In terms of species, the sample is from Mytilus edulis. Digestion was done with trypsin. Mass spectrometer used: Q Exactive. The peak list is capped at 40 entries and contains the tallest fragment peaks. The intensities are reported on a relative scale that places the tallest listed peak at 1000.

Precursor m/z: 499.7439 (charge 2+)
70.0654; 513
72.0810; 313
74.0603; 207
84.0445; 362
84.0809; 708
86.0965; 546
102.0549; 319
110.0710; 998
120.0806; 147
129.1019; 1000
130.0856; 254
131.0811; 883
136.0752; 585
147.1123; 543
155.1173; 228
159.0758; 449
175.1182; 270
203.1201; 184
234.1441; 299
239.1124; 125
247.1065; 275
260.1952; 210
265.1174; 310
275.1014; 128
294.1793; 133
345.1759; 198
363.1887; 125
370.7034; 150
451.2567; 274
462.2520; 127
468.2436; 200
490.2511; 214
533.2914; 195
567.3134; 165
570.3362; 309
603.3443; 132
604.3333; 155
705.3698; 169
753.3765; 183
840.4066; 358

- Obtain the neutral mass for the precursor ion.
  Neutral mass = 2 × (m/z − 1.00728) = 997.473 Da.

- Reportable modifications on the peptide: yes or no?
  No, there is none to report.

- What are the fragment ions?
  y1	147.1123
y2	294.1793
y4	468.2436
y5	567.3134
y7	753.3765
y8	840.4066
b2	159.0758
y1-H2O	129.1019
y1-NH3	130.0856
a2	131.0811
immonium V	72.0810
immonium E-H2O	84.0445
immonium K-NH3	84.0809
immonium E	102.0549
immonium F	120.0806

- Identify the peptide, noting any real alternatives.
  1. SASGEVSSFK	high

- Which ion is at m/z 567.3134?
  That peak, m/z 567.3134, is y5: the last 5 residues (VSSFK), charge 1+.

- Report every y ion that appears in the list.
  y1, y2, y4, y5, y7 and y8.